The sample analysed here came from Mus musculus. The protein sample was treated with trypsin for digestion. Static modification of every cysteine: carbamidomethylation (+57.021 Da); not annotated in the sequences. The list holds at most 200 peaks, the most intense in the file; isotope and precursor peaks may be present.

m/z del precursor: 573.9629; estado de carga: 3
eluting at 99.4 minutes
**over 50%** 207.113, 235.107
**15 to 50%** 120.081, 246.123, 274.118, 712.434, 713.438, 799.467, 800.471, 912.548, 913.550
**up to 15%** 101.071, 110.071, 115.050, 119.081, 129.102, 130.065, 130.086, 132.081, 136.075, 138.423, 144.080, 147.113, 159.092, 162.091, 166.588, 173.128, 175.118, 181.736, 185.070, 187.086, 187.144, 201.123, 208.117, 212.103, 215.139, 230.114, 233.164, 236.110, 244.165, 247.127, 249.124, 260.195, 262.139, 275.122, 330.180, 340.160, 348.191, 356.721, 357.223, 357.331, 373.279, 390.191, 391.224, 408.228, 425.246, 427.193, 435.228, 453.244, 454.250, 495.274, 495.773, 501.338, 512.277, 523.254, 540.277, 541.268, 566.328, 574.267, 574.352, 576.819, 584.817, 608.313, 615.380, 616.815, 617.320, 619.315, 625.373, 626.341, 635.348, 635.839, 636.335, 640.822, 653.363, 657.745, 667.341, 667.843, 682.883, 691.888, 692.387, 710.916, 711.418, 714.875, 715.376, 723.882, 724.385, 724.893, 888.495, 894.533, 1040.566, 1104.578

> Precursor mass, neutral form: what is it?
1718.867 Da, from (m/z − 1.00728) × 3.

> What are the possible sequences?
SWLTQDTLRPLM[Oxidation]DK, confident, 99%

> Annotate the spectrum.
ion	m/z
immonium Q	101.071
y1-H2O	129.102
y1-NH3	130.086
y1	147.113
immonium W	159.092
a2	246.123
a2 isotope	247.127
y2	262.139
b2	274.118
b2 isotope	275.122
y8 2+	495.274
y8 2+ isotope	495.773
y10-CH4SO 2+	584.817
y10 2+	616.815
y10 2+ isotope	617.320
y5	619.315
y11 2+	667.341
y11 2+ isotope	667.843
y12-CH4SO 2+	691.888
y12-CH4SO 2+ isotope	692.387
y6-CH4SO	711.418
y12-H2O 2+	714.875
y12-H2O 2+ isotope	715.376
y12 2+	723.882
y12 2+ isotope	724.385
y12 2+ 2nd isotope	724.893
y7	888.495
y9-CH4SO	1040.566
y9	1104.578
Further peaks fit a co-eluting peptide: SFLSPNQILK, charge 2, m/z 573.83; its peaks: b2 235.107, y2 260.195, b3 348.191, y3 373.279, y4 501.338, y5 615.380, y6 712.434, y7 799.467, y8 912.548